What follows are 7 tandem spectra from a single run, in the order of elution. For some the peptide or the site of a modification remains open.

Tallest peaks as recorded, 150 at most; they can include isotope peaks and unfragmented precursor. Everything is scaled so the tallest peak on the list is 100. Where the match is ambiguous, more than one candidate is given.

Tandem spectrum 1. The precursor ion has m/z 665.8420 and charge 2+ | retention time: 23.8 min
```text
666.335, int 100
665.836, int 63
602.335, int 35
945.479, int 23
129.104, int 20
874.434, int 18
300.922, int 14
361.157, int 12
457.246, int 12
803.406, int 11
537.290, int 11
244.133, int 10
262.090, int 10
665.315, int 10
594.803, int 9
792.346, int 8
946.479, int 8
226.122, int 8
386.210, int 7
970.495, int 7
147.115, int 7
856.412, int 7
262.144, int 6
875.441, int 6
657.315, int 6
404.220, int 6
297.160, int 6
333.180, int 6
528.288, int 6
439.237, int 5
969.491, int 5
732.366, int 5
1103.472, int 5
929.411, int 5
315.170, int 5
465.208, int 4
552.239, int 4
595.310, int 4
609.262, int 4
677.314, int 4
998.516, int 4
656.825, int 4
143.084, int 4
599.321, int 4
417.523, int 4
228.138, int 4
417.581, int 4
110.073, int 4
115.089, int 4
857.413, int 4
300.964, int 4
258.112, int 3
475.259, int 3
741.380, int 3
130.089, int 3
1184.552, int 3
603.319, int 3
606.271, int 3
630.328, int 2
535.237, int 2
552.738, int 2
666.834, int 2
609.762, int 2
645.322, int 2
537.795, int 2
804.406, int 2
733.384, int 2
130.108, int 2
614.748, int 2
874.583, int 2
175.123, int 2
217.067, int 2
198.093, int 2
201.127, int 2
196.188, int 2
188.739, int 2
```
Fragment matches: none made
Leading candidate: unassigned

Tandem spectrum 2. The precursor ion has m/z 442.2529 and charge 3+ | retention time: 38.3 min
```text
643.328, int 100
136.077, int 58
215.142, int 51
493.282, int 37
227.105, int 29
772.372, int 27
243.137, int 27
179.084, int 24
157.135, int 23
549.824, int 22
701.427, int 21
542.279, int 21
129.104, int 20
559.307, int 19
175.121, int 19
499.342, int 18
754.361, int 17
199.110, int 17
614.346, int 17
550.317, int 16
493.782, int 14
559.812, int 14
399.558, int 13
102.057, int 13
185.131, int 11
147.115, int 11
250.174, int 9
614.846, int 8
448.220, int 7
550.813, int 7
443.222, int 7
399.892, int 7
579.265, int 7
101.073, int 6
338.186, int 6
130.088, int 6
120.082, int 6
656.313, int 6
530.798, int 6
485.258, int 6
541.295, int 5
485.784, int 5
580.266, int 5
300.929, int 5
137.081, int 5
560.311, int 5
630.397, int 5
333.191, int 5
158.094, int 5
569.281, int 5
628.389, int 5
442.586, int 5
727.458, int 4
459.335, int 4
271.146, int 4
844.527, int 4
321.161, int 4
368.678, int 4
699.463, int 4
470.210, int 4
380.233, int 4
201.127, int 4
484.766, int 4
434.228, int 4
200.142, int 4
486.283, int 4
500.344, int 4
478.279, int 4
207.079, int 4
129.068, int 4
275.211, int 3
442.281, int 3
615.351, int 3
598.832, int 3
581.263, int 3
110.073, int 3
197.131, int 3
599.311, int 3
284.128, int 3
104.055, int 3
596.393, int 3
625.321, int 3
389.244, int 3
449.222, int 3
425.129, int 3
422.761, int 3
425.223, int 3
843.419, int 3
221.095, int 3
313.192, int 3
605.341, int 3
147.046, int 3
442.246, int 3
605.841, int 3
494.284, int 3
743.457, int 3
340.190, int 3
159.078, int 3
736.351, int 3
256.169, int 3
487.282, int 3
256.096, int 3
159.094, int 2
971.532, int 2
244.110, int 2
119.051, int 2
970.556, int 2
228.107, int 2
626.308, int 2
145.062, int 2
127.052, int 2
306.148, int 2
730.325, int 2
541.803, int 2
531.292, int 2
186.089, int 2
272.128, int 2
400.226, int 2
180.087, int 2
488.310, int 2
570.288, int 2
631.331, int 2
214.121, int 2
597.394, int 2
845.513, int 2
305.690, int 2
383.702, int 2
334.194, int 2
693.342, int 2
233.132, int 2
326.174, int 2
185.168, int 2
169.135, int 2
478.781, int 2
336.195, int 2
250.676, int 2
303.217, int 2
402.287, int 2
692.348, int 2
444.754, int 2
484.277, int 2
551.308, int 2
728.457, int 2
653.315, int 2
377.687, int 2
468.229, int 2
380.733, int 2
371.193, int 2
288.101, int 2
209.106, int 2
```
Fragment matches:
175.121,y1
380.233,y6^2
444.754,y7^2
493.282,y8^2
549.824,y9^2
614.346,y10^2
227.105,b2
340.190,b3
158.094,y1-NH3
484.277,y8-H2O^2
484.766,y8-NH3^2
605.341,y10-H2O^2
199.110,a2
102.057,imm(E)
228.107,b2 iso1
380.733,y6^2 iso1
493.782,y8^2 iso1
494.284,y8^2 iso2
605.841,y10-H2O^2 iso1
614.846,y10^2 iso1
615.351,y10^2 iso2
Leading candidate: PELPEVETVRR - 0.60
Probably co-isolated: GAPEGWVEPVKR (3+), giving b2 129.068, y2 303.217, y3 402.287, y4 499.342, y5 628.389, y6 727.458, y8 970.556

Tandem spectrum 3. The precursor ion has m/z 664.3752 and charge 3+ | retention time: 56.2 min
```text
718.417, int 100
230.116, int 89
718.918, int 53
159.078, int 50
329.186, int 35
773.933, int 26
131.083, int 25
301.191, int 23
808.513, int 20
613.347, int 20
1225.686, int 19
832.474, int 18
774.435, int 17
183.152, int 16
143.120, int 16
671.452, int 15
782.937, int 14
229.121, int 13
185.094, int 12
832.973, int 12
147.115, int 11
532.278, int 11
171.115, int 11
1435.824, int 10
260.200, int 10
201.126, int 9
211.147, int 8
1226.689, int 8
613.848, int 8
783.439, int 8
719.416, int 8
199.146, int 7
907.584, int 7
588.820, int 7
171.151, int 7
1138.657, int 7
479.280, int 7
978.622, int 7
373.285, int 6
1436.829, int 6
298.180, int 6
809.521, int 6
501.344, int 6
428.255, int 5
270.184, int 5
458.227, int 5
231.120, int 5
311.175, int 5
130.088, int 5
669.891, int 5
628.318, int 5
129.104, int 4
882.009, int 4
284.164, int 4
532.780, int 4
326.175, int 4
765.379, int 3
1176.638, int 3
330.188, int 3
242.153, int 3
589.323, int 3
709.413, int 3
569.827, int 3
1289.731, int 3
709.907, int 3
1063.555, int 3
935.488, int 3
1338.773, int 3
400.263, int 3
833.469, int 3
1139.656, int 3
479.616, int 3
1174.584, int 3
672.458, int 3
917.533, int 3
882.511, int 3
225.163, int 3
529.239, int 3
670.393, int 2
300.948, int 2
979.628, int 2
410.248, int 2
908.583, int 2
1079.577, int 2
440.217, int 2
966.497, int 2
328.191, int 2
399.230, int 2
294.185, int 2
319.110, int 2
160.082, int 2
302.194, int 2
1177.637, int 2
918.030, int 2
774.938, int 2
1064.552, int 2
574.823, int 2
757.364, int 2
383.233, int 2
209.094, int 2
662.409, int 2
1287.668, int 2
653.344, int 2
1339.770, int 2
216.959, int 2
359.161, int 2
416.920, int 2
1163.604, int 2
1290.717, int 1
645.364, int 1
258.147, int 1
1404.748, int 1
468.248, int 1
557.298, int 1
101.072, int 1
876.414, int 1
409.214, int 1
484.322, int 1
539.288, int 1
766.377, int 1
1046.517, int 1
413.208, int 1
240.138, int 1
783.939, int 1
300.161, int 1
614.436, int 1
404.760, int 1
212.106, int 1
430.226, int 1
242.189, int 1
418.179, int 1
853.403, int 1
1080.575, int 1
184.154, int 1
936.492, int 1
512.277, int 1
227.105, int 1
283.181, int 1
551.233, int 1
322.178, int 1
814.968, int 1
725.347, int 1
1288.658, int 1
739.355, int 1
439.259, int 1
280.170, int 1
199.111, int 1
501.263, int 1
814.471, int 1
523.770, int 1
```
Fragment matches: none made
Leading candidate: unidentified

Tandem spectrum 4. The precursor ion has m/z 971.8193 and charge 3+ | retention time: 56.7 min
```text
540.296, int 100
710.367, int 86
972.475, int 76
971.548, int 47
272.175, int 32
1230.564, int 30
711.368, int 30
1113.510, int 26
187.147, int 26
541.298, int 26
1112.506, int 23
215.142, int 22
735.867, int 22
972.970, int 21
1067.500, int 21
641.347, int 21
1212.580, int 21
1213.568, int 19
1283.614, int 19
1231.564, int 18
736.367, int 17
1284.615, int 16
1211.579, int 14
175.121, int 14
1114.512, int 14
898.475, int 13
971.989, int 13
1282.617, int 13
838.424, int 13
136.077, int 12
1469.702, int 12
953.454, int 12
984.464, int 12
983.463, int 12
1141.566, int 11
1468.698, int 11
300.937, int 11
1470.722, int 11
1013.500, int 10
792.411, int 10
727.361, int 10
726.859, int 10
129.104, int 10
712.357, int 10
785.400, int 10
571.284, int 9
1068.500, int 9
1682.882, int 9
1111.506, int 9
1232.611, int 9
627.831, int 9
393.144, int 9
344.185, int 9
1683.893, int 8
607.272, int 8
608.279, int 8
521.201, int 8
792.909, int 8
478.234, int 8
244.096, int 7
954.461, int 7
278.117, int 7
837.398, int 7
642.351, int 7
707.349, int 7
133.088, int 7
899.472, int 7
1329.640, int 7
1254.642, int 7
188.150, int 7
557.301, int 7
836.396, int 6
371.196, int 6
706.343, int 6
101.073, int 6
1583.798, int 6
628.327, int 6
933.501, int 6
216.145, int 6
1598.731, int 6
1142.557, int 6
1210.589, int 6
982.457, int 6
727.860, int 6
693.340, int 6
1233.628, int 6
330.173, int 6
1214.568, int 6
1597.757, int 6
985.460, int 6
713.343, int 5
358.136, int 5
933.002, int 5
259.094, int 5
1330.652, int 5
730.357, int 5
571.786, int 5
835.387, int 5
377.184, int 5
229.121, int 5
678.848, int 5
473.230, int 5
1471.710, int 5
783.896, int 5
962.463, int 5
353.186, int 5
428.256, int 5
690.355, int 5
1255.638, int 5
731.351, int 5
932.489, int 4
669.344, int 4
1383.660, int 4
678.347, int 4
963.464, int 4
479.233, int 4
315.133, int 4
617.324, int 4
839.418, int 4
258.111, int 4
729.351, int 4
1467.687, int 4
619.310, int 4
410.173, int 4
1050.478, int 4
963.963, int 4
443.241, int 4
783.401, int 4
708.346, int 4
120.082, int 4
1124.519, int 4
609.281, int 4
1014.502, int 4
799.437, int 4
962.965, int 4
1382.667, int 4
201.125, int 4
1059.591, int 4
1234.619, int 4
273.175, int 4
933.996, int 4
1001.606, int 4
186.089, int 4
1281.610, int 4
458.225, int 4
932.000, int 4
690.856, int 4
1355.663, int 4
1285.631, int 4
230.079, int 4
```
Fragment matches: none made
Leading candidate: no confident match

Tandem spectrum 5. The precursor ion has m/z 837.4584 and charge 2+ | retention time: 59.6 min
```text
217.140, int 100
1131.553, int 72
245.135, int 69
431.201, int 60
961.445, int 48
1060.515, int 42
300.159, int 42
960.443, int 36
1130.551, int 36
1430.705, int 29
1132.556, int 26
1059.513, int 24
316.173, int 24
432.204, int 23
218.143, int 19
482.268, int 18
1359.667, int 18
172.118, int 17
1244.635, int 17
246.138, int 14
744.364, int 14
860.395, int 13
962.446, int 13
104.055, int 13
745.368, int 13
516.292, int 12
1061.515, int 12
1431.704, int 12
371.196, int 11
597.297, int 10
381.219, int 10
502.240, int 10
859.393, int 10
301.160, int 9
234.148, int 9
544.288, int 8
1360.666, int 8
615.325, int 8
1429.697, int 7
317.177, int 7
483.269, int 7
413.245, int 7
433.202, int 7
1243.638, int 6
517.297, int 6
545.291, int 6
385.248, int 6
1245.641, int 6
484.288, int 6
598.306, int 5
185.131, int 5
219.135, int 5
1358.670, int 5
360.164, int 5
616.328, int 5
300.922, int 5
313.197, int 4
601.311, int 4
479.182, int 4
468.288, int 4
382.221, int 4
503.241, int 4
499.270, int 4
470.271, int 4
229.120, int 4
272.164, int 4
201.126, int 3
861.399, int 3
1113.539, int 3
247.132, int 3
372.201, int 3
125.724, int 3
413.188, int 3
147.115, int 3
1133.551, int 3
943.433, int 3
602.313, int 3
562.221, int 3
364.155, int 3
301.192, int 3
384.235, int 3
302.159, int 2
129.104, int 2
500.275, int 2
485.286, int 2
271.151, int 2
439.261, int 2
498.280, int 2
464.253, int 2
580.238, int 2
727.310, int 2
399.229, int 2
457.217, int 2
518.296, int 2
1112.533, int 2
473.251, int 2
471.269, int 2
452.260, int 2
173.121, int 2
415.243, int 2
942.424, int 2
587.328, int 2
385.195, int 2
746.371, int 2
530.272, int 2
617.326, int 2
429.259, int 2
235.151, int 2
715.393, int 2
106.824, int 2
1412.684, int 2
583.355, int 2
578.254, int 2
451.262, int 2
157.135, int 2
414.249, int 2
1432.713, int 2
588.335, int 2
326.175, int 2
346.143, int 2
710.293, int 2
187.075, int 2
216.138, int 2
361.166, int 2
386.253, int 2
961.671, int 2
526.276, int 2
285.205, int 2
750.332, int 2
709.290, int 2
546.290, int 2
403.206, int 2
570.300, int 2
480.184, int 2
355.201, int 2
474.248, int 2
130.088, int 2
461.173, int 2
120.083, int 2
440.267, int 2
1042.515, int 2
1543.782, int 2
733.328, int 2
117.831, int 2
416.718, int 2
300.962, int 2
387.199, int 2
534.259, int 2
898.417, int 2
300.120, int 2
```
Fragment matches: none made
Leading candidate: no confident match

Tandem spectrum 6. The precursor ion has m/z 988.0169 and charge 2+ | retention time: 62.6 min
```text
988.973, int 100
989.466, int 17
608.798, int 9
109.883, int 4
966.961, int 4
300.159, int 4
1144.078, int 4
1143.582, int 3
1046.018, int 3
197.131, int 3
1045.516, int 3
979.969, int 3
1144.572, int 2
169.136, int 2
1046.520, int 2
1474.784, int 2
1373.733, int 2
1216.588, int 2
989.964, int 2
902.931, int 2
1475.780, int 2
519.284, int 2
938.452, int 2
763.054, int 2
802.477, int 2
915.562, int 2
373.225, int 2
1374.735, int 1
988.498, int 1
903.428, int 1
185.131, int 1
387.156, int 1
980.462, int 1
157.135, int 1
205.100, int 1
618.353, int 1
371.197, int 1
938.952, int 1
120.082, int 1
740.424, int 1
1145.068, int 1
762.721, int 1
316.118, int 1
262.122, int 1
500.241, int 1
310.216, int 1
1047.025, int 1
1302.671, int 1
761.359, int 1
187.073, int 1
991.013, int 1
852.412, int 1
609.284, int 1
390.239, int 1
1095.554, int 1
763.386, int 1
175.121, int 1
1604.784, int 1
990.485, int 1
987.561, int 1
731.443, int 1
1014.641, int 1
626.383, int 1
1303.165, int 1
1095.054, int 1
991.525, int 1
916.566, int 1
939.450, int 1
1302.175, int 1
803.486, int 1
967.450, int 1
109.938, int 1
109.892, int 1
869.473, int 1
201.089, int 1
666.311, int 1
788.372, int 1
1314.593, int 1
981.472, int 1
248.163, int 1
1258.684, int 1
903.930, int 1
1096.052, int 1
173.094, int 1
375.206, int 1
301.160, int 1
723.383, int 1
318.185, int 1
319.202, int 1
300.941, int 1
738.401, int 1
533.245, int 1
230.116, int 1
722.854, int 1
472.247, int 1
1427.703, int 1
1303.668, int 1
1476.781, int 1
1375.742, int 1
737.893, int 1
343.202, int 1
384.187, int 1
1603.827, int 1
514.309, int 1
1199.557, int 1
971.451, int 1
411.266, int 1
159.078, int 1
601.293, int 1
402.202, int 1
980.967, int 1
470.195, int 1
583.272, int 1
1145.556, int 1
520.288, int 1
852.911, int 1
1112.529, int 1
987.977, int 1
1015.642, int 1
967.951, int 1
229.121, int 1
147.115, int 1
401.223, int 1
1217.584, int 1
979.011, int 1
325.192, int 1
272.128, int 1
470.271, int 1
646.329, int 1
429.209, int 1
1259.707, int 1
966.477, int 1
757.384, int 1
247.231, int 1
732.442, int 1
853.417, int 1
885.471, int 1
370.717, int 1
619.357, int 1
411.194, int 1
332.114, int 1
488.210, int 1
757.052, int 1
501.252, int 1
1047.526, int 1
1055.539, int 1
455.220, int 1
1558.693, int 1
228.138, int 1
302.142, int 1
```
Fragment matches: none made
Leading candidate: not identified

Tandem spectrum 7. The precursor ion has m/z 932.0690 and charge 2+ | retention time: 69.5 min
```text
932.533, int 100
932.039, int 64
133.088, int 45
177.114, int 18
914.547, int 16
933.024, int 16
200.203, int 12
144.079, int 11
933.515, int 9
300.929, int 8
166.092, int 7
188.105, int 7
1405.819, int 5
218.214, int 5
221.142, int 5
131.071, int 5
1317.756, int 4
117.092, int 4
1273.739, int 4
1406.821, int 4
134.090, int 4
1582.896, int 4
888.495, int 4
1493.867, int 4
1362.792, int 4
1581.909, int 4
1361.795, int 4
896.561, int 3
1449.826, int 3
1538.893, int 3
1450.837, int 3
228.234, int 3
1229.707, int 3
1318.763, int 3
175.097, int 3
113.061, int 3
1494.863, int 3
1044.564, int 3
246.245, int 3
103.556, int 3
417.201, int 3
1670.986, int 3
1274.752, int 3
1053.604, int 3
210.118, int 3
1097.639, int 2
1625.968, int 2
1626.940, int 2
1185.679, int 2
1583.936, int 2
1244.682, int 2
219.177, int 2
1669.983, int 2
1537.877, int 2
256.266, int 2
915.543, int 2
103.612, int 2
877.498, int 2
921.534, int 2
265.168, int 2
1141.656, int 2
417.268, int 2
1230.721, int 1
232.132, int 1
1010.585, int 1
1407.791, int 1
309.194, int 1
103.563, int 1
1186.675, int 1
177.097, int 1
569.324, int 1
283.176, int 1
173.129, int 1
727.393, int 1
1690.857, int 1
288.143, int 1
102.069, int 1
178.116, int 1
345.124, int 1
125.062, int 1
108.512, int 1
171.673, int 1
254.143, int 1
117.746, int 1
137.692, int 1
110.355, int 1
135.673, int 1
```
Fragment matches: none made
Leading candidate: unknown

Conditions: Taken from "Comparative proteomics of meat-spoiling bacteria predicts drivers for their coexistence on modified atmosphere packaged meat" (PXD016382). Cells lysed in 8 M urea by bead beating, reduced (DTT), alkylated (chloroacetamide), trypsin digested, desalted; nanoLC C18 50 min gradient on Q Exactive HF-X, DDA, HCD, positive mode, label-free quantification. The sample: material: bacterial cells; medium: meat simulation medium; time: exponential growth phase. The digestion used trypsin. Fragmentation by HCD; spectra measured on Q Exactive HF-X.